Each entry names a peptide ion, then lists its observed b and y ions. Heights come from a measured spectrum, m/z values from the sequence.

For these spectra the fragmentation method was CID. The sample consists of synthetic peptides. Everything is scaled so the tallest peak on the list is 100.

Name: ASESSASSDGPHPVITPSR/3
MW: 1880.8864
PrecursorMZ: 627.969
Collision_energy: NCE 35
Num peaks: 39
180.106 1 y3(2+)
262.151 1 y2
287.171 1 y5(2+)
288.119 5 b3
359.204 1 y3
375.151 5 b4
385.232 3 y7(2+)
453.761 5 y8(2+)
460.251 3 y4
462.183 7 b5
502.288 6 y9(2+)
530.799 48 y10(2+)
533.220 12 b6
557.226 12 b12(2+)
573.336 2 y5
588.312 17 y11(2+)
620.252 10 b7
631.828 5 y12(2+)
655.286 1 b14(2+)
672.404 3 y6
675.344 100 y13(2+)
707.284 2 b8
710.863 97 y14(2+)
711.828 21 b15(2+)
754.379 68 y15(2+)
762.352 2 b16(2+)
769.457 17 y7
797.895 86 y16(2+)
822.311 9 b9
854.395 4 b18(2+)
862.416 26 y17(2+)
879.333 1 b10
905.932 1 y18(2+)
906.516 1 y8
976.385 1 b11
1003.568 1 y9
1060.590 1 y10
1113.444 1 b12
1420.718 1 y14

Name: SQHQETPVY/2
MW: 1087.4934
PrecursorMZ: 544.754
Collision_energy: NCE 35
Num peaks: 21
182.081 9 y1
216.098 1 b2
241.111 1 b4(2+)
281.150 2 y2
305.633 1 b5(2+)
353.157 1 b3
356.156 1 b6(2+)
378.202 33 y3
404.683 9 b7(2+)
437.209 1 y7(2+)
454.217 100 b8(2+)
479.250 9 y4
481.215 1 b4
501.238 1 y8(2+)
608.293 1 y5
610.258 9 b5
711.306 44 b6
736.351 1 y6
808.358 1 b7
873.410 1 y7
907.427 29 b8

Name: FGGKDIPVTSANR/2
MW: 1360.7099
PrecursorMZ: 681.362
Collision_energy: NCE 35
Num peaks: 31
205.097 1 b2
262.119 1 b3
289.162 1 y2
358.192 1 b7(2+)
360.199 1 y3
390.214 5 b4
429.246 1 y8(2+)
447.231 4 y4
458.250 1 b9(2+)
501.766 1 b10(2+)
505.241 10 b5
537.285 1 b11(2+)
548.279 6 y5
550.807 3 y10(2+)
579.317 8 y11(2+)
594.306 1 b12(2+)
607.828 5 y12(2+)
618.325 49 b6
647.347 2 y6
715.377 2 b7
744.400 100 y7
814.446 3 b8
857.484 17 y8
915.493 2 b9
972.511 23 y9
1002.525 1 b10
1073.563 1 b11
1100.606 1 y10
1157.627 1 y11
1187.605 1 b12
1214.649 1 y12